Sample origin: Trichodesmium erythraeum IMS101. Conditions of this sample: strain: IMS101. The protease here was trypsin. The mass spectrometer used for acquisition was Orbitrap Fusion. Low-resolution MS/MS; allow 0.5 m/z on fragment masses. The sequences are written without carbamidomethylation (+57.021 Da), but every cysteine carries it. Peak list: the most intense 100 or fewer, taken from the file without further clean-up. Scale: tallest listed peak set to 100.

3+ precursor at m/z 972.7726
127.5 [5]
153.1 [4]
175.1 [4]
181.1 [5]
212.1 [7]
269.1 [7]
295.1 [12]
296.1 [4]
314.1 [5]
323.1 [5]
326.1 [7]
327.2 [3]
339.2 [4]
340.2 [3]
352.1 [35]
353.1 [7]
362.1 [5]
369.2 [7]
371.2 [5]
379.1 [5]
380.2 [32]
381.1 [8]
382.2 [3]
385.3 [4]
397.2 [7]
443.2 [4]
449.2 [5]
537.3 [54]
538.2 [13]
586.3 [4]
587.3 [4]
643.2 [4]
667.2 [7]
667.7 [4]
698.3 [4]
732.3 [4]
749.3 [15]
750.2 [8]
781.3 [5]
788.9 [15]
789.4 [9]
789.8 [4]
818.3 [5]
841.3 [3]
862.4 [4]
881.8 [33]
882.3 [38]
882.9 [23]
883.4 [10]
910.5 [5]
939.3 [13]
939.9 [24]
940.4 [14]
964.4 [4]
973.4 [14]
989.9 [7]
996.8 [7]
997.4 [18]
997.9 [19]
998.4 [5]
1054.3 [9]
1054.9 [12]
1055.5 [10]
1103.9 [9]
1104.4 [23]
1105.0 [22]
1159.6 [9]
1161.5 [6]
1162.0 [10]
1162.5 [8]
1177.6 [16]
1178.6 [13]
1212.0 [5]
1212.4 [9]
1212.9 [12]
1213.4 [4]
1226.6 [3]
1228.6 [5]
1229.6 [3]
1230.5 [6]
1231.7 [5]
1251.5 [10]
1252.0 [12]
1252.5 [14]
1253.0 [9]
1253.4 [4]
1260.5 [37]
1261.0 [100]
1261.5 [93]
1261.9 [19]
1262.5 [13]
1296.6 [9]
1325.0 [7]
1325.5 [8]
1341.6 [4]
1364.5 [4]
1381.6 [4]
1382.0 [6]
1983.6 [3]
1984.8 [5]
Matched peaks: y22++ = 1261.0; y4 = 537.3; y15++ = 882.3; b5-NH3 = 380.2; y16++ = 939.9; y19++ = 1104.4; y17++ = 997.4; y10 = 1177.6; y6 = 749.3; y13++ = 788.9; y10 iso1 = 1178.6; y4 iso1 = 538.2; y22-H2O++ or y22-NH3++ = 1252.0; y18++ = 1054.9; y20++ = 1162.0; y21++ = 1212.4; y10-H2O = 1159.6; b5-NH3 iso1 = 381.1; y6 iso1 = 750.2; b4 = 326.1; a5 = 369.2; b3 = 269.1; b5 = 397.2; y25++ = 1382.0; b5-H2O = 379.1; y1 = 175.1; y7 = 862.4
Proposed peptide: GPNGAPTDVDDDGENERPFALPDYQAR
Match confidence: 99%
Formula: C123H182N36O47
Mass error: +0.1 ppm
Matched intensity: 41%
Cleavages seen: 17 of 26
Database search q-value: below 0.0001
Source protein: Hemolysin-type calcium-binding region (Tery_3467, Q10YW6)
Protein positions: 316-342
Organism: Trichodesmium erythraeum
Measured neutral mass: 2915.296 Da
Order taken from the database: G1-P2, G13-E14, N15-R17, P18-A20, P22-D23, Y24-A26